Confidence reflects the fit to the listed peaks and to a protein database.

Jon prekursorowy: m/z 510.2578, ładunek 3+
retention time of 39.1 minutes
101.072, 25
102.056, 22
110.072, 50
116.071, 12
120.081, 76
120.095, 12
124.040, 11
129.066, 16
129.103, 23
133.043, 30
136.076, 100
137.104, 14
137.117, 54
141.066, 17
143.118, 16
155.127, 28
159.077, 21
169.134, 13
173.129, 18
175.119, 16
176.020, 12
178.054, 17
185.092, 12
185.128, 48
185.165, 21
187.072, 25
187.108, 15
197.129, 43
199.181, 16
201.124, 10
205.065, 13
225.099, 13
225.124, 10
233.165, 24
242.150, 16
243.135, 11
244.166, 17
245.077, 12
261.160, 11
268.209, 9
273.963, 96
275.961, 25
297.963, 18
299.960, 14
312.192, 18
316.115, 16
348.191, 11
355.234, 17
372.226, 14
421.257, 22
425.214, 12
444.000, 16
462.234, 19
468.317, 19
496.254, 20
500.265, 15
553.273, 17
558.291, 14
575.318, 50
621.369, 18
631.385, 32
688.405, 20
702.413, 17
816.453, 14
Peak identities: 101.072 immonium Q, 110.072 immonium H, 133.043 immonium C(cam), 136.076 immonium Y, 185.128 y1, 225.099 b2, 242.150 int LAG, 348.191 y2, 355.234 int QII, 425.214 b4, 462.234 y3, 496.254 b5, 553.273 b6, 558.291 y4-NH3, 575.318 y4, 688.405 y5, 816.453 y6
ID: HSSLAGC[+57.0215]QIINYR[+10.0083]
Probability: 0.99
Molecular formula: C58[13C]6H103N17[15N]4O20S | Theoretical neutral mass: 1527.7492 Da | Cleavages seen: 10 of 12 | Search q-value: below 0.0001 | Protein match: Clathrin heavy chain 1 (CLTC, Q00610) | Protein positions: 145-157 | Neutral mass: 1527.752 Da | Order taken from the database: H1-S2, S3-L4

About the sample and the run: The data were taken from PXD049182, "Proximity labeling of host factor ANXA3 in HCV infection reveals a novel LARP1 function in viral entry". SILAC-labeled Huh7.5 cells, biotin labeling, streptavidin pull-down of mixed light/heavy lysates, SDS-PAGE and in-gel trypsin digestion; nanoAcquity C18 60 min gradient, Q Exactive DDA top15 HCD. Sample details: organism: Homo sapiens; hepatitis C virus; strain: Huh7.5; material: cell lysate streptavidin pull-down; extract: biotinylated proteins, streptavidin enrichment, in-gel trypsin digest. Cleaved with trypsin. Measured on Q Exactive (HCD).